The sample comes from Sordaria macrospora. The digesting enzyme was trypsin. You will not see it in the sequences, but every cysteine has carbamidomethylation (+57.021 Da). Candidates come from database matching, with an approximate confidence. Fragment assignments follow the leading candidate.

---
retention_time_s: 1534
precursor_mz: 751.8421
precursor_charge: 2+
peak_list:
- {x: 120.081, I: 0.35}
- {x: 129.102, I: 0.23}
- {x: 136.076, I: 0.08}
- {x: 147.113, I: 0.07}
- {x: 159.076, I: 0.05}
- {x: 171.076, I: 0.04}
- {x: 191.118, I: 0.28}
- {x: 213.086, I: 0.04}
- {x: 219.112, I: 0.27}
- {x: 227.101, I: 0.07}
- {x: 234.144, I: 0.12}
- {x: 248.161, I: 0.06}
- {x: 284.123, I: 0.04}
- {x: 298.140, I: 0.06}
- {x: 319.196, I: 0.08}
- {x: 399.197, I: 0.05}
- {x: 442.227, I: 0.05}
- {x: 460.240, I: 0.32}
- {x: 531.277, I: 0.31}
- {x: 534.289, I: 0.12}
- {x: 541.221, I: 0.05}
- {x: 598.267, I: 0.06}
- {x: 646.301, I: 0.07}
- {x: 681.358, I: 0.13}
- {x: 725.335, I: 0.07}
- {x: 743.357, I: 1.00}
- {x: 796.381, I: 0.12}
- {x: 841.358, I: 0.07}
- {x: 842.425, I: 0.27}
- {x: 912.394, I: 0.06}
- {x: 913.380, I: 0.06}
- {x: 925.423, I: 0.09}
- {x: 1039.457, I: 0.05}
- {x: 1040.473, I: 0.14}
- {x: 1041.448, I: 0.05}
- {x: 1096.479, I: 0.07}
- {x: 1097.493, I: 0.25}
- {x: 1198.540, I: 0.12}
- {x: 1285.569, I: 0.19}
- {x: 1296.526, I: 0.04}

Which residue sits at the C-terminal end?
The residue is lysine (K).

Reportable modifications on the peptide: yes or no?
Modifications to report: none.

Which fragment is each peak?
- y1 +K, 147.113
- y2 +T, 248.161
- y3 +A, 319.196
- y5 +SQ, 534.289
- y6 +F, 681.358
- y7 +D, 796.381
- y8 +E, 925.423
- y9 +N, 1039.457
- y10 +G, 1096.479
- b2 +FA, 219.112
- y1-H2O, 129.102
- a2, 191.118
- F immonium, 120.081

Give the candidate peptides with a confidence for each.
{"FASTGNEDFSQATK": "high"}
Apparently also in the isolation window: GDKPEAQDAQGDTVVPDAPESK, charge 3, m/z 752.02; its peaks: y2 234.144, y4 460.240, y5 531.277, y6 646.301, y7 743.357, y8 842.425